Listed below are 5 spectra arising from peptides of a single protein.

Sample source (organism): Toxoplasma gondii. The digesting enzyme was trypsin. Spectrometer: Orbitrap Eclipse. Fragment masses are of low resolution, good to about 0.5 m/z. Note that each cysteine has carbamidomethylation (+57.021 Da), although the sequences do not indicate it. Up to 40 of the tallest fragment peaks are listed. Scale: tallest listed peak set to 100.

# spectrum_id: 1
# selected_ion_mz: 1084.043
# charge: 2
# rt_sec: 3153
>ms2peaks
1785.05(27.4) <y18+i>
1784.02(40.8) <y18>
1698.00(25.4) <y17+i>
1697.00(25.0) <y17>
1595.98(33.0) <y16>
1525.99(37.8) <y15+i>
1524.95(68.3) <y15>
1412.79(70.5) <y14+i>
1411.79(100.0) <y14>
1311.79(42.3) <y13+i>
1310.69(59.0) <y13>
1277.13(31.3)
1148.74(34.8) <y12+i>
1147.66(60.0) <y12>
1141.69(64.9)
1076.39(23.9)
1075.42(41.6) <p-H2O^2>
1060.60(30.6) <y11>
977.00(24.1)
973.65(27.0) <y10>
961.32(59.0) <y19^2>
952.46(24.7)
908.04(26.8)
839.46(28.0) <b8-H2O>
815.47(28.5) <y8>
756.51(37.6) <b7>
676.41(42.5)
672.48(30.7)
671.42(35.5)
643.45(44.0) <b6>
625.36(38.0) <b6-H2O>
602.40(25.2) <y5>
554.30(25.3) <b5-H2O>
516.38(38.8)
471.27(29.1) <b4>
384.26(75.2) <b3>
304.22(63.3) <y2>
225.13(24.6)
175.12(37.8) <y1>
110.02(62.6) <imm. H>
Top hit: FVHSTALTYSSSAAAAAVQER [firm]

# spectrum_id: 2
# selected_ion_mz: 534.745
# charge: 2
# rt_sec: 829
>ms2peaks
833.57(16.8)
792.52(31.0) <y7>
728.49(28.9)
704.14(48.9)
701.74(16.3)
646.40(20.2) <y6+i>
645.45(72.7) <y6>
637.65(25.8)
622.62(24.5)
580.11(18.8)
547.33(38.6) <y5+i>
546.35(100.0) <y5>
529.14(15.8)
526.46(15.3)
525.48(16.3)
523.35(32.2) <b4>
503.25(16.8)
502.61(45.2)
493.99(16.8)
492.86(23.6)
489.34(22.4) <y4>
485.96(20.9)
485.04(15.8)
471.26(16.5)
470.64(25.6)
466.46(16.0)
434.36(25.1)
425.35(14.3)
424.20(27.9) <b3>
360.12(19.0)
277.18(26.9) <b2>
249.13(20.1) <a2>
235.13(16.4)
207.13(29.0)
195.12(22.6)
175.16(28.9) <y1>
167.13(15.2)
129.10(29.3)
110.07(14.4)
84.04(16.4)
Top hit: M[Oxidation]EM[Oxidation]VGSQVR [firm]

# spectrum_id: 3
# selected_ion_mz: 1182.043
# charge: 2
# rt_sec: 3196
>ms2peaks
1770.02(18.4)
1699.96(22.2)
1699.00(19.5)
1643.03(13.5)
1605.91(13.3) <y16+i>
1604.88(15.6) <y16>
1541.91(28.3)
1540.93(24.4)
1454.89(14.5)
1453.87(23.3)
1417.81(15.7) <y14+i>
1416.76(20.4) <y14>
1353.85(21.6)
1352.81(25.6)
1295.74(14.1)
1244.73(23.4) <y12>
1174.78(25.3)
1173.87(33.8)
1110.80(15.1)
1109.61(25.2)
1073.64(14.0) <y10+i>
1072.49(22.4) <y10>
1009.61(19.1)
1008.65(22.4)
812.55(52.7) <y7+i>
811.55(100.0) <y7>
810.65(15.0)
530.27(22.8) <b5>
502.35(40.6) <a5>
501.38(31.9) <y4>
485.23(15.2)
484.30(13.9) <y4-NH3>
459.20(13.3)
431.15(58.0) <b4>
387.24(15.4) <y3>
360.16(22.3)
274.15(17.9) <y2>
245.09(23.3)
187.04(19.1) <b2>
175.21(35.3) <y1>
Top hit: ADEDVAGTSTGDATGGM[Oxidation]PNVNLVR [firm]

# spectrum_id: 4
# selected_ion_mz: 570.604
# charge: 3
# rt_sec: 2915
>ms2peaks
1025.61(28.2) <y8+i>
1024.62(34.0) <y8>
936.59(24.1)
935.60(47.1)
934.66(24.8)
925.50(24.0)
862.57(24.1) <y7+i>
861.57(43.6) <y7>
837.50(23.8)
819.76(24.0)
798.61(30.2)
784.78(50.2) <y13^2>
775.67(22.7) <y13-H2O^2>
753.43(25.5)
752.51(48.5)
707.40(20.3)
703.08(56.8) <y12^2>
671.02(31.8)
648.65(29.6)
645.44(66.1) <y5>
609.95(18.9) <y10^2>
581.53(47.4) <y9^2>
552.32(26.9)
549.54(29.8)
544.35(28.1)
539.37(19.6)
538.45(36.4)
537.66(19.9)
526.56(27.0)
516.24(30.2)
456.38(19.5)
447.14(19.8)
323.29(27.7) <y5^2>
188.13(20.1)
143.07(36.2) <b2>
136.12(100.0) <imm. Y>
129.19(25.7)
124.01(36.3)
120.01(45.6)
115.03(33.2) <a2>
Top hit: AAYDAGHYSEPLM[Oxidation]LR [firm]

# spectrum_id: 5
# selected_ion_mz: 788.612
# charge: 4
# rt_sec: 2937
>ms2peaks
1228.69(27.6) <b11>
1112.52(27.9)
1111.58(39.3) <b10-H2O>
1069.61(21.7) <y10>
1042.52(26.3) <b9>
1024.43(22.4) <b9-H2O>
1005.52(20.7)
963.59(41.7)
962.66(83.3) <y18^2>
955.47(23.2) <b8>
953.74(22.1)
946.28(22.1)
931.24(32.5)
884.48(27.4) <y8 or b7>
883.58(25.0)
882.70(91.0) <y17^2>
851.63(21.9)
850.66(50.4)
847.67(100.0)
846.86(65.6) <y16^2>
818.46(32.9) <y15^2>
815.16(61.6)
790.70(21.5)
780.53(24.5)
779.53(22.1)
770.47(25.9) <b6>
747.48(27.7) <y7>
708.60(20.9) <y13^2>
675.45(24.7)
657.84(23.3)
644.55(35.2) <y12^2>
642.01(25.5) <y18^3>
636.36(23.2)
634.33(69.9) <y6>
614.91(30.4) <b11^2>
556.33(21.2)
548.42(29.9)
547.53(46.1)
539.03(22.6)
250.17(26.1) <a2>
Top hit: NYQVHQNASSVCAGGYQAFGQHLGPTM[Oxidation]GR [firm]

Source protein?
Helicase associated domain (Ha2) protein (TGME49_318440, A0A125YMN8).